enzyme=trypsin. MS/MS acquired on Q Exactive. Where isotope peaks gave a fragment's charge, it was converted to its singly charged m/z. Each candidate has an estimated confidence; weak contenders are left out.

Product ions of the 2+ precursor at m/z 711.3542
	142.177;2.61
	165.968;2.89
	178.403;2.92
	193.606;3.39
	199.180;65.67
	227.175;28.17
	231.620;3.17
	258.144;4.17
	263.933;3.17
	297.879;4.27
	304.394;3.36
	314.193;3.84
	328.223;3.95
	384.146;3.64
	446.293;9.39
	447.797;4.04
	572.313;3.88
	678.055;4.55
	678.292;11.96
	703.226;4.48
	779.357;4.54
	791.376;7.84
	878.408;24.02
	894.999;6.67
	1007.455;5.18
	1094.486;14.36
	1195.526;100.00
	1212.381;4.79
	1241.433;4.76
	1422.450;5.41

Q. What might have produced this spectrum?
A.
- LITSESLTDDAEK, almost certain

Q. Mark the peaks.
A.
1195.526 y11
199.180 a2
227.175 b2
878.408 y8
1094.486 y10
678.292 y6
791.376 y7
1007.455 y9
258.144 y2-H2O
328.223 b3